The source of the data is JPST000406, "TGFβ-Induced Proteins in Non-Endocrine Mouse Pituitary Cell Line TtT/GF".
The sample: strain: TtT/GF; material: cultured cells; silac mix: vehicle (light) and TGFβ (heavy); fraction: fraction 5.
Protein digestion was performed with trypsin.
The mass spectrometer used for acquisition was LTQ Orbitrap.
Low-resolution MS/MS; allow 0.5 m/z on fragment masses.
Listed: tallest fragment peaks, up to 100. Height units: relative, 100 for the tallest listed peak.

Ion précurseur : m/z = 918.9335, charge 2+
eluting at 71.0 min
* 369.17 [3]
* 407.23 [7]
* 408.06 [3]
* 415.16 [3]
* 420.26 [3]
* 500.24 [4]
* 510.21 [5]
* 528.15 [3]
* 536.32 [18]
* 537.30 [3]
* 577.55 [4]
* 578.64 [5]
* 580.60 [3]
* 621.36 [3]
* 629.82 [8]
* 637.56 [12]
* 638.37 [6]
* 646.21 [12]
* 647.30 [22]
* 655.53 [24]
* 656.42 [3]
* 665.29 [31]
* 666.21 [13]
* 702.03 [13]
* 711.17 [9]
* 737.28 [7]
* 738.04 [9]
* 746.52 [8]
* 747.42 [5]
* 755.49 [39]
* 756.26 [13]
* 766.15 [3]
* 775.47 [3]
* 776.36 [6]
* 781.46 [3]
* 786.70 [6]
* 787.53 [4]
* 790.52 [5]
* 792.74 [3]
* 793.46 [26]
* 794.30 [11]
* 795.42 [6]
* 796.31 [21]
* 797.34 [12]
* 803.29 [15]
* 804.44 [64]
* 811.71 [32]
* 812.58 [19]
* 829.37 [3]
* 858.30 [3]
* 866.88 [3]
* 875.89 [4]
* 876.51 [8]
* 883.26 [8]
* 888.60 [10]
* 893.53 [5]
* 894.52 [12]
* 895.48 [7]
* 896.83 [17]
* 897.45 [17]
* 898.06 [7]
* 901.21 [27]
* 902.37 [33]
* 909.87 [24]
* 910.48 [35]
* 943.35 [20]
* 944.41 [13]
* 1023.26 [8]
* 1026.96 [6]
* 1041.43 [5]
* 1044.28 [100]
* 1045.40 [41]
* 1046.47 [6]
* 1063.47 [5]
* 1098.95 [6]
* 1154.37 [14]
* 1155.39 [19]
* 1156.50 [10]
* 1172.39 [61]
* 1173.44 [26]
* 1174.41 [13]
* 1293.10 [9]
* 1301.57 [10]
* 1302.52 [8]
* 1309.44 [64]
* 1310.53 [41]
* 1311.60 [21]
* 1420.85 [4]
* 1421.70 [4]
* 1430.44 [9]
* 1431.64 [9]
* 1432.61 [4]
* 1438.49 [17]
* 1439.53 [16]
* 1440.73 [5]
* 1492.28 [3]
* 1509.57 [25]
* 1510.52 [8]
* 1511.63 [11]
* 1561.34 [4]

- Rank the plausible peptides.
  TLIAEHQTFMEEMTR
Est. probability: 99%

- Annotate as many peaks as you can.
  y8 at 1044.28, y10 at 1309.44, y9 at 1172.39, y10 isotope at 1310.53, y8 isotope at 1045.40, y12++ at 755.49, y13++ at 811.71, y5 or b6 at 665.29, b7 at 793.46, y9 isotope at 1173.44, y12 at 1509.57, y10++ at 655.53, p-H2O++ at 909.87, b6-H2O or y5-H2O at 647.30, y6 at 796.31, y7 at 943.35, b10-NH3 or y9-NH3 at 1155.39, y4 at 536.32, y11 at 1438.49, y11 isotope at 1439.53, b10-H2O or y9-H2O at 1154.37, y7 isotope at 944.41, y6 isotope at 797.34, b8 at 894.52, b7 isotope at 794.30, b11 at 1301.57, b12 at 1430.44, b12 isotope at 1431.64, b8-H2O at 876.51, b11 isotope at 1302.52, y12 isotope at 1510.52, y3 at 407.23, b8 isotope at 895.48, b7-NH3 at 776.36, b9 at 1041.43, b5-H2O at 510.21, a5 at 500.24, y4 isotope at 537.30, b5 at 528.15, b7-H2O at 775.47